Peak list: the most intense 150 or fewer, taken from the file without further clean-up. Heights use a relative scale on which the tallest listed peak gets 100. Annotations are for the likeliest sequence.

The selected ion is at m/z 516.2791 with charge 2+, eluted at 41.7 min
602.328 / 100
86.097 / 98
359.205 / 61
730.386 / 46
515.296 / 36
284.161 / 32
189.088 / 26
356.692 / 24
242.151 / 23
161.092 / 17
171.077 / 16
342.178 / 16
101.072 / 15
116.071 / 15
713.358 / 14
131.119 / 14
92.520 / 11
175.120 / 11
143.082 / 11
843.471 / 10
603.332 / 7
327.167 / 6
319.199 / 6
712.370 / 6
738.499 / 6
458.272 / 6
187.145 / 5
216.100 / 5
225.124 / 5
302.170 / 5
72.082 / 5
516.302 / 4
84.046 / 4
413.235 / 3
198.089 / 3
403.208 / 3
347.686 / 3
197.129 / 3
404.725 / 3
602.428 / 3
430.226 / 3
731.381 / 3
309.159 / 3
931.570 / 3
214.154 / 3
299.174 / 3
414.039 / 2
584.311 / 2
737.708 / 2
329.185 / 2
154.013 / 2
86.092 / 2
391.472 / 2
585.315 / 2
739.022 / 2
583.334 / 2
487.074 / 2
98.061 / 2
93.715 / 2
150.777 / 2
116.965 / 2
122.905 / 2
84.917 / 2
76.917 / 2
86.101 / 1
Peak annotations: y1 at 175.120 | y3 at 359.205 | y4 at 458.272 | y6 at 602.328 | y7 at 730.386 | y8 at 843.471 | b2 at 189.088 | b3 at 302.170 | b4 at 430.226 | y3-NH3 at 342.178 | y6-H2O at 584.311 | y7-H2O at 712.370 | y7-NH3 at 713.358 | y7-H2O 2+ at 356.692 | y8-H2O 2+ at 413.235 | b2-H2O at 171.077 | b3-H2O at 284.161 | a2 at 161.092 | internal VP at 197.129 | internal QS-H2O at 198.089 | internal LQ-CO at 214.154 | internal QS at 216.100 | internal LQ at 242.151 | internal LQS at 329.185 | immonium V at 72.082 | immonium Q-NH3 at 84.046 | immonium L/I at 86.097 | immonium Q at 101.072 | y6 M+1 at 603.332
Call: STLQSGVPSR (confidence 99%)
Modifications: none
Chemical formula: C42H74N14O16
Theoretical neutral mass: 1030.5407 Da
Precursor mass error: +2.8 ppm
Explained intensity: 76%
Observed mass: 1030.544 Da
Cleavage: one end was not made by the enzyme
Order not fixed by the main ion series: S1-T2, S5-G6, P8-S9

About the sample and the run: Sample details: organism: Schmidingerella; strain: SPMC 176; material: shells; medium: artificial seawater with f/2 medium, fed Heterocapsa triquetra and Isochrysis galbana; extract: proteinase K digest. Proteins were subjected to digestion with trypsin. Fragmentation was carried out by HCD, with Q Exactive as the instrument.